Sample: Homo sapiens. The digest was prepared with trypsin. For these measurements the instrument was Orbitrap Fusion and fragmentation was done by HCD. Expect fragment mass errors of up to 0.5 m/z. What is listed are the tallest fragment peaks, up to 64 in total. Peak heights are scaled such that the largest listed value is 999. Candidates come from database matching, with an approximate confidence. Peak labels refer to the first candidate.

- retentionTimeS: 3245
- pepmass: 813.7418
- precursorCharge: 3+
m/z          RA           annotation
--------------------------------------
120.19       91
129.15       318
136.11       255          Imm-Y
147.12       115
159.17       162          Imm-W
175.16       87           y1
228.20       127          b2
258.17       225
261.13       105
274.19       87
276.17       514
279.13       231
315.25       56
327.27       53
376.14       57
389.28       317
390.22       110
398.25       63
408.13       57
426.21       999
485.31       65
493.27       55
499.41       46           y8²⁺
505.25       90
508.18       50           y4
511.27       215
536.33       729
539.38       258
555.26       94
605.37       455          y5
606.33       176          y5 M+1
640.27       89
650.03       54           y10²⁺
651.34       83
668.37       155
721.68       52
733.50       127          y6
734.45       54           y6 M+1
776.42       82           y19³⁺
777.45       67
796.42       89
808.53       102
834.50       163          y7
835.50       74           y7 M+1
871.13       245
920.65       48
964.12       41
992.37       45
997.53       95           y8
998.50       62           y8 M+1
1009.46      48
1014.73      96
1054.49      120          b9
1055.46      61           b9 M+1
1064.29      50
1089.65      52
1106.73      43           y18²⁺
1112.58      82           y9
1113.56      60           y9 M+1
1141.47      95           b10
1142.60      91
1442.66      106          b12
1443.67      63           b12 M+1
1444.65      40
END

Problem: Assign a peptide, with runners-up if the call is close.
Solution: LNVIRNDNDSWDYTKPYLGR (99%)

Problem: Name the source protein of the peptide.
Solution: Heterogeneous nuclear ribonucleoprotein L-like (HNRNPLL, Q8WVV9), residues 247 to 266.

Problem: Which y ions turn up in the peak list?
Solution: y1, y4, y5, y6, y7, y8, y9, y10, y18 and y19.

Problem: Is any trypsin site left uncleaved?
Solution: 1, located after R5.

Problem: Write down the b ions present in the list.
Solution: b2, b9, b10 and b12.